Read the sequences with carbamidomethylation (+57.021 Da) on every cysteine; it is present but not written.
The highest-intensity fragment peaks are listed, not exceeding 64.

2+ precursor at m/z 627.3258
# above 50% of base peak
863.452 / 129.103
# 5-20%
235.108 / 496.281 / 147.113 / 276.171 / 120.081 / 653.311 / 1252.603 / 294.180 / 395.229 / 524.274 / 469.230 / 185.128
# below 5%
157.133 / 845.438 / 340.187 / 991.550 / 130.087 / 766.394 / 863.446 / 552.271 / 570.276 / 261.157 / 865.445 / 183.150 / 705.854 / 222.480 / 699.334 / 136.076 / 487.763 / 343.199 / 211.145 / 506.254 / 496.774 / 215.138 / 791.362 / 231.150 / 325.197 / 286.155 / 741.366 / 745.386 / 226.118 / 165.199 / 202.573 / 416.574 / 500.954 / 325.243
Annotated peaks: 147.113 = y1 +K; 294.180 = y2 +F; 395.229 = y3 +T; 524.274 = y4 +E; 653.311 = y5 +E; 766.394 = y6 +L; 863.452 = y7 +P; 991.550 = y8 +K; 496.281 = y8 2+; 129.103 = y1-H2O; 130.087 = y1-NH3; 276.171 = y2-H2O; 506.254 = y4-H2O; 845.438 = y7-H2O; 487.763 = y8-NH3 2+; 235.108 = a2; 183.150 = internal PL-CO; 211.145 = internal PL; 340.187 = internal PLE; 469.230 = internal PLEE; 570.276 = internal PLEET; 120.081 = immonium F
Candidate: DFKPLEETFK, probability 0.99
Modifications: none
Theoretical neutral mass: 1252.6340 Da
Precursor mass error: +2.5 ppm
Protein match: Nitroreductase domain-containing protein (BJF96_g9253, A0A2J8DG38)

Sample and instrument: The sample originates from Verticillium dahliae JR2. Sample details: strain: JR2; material: mycelium; medium: potato dextrose medium; time: 72 h growth; extract: GFP-Trap affinity pull-down. The proteins underwent trypsin digestion. Data were collected on Q Exactive HF. Fragments with a clear isotope pattern were recalculated as singly charged ions.